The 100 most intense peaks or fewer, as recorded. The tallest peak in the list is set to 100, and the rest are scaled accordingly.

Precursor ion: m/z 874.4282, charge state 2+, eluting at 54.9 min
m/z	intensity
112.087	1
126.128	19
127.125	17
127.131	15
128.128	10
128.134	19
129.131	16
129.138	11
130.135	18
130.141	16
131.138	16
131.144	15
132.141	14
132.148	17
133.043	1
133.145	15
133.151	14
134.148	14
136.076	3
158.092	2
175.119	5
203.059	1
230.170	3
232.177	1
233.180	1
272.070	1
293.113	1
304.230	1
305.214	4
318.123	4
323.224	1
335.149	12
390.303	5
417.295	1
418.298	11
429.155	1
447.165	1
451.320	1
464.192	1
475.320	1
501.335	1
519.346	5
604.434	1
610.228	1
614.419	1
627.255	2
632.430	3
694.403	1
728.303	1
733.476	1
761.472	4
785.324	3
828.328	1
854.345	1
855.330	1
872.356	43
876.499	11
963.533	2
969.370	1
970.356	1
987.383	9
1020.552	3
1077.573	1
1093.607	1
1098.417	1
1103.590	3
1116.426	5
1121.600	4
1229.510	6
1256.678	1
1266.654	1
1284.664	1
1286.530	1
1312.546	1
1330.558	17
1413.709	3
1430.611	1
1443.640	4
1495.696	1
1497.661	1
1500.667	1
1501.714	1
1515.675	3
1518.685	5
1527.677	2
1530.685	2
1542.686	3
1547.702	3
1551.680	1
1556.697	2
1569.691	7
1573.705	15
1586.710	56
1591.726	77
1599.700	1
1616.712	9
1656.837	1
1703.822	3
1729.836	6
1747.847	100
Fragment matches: 112.087: immonium R-17, 126.128: tag reporter, 127.125: tag reporter, 127.131: tag reporter, 128.128: tag reporter, 128.134: tag reporter, 129.131: tag reporter, 129.138: tag reporter, 130.135: tag reporter, 130.141: tag reporter, 131.138: tag reporter, 131.144: tag reporter, 132.141: tag reporter, 132.148: tag reporter, 133.043: immonium C(cam), 133.145: tag reporter, 133.151: tag reporter, 134.148: tag reporter, 136.076: immonium Y, 158.092: y1-17, 175.119: y1, 305.214: intact tag, 318.123: y2-17, 335.149: y2, 390.303: a1, 418.298: b1, 447.165: y3-17, 464.192: y3, 501.335: b2-18, 519.346: b2, 604.434: a3, 610.228: y4-17, 614.419: b3-18, 627.255: y4, 632.430: b3, 728.303: y5, 733.476: a4, 761.472: b4, 785.324: y6, 854.345: y7-18, 855.330: y7-17, 872.356: y7, 876.499: b5, 963.533: b6, 969.370: y8-18, 970.356: y8-17, 987.383: y8, 1020.552: b7, 1093.607: a8, 1098.417: y9-18, 1103.590: b8-18, 1116.426: y9, 1121.600: b8, 1229.510: y10, 1266.654: b9-18, 1284.664: b9, 1312.546: y11-18, 1330.558: y11, 1413.709: b10, 1747.847: precursor
Plausible peptides:
- [+304.2071]-LTLEDSGTYEC[+57.0215]R | 0.99
Modifications: a TMTpro tag on the N-terminus and carbamidomethylation on C11 | Calculated mass: 1746.8419 Da | Precursor error: -0.0 ppm | Share of listed intensity explained: 71% | Cleavages seen: 11 of 11 | Protein match: Neuroplastin (Nptn, P97546) | Organism: Rattus norvegicus | Observed mass: 1746.842 Da | Residues whose order the peaks leave open: none

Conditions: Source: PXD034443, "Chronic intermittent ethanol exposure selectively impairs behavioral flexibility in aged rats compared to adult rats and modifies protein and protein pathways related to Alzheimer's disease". The sample originates from Rattus norvegicus. The sample: material: hippocampus; time: young adult (8 weeks old at start); tmt mix: ethanol gavage and water gavage rats; fraction: 18. Digestion enzyme: trypsin. The mass spectrometer was Q Exactive HF.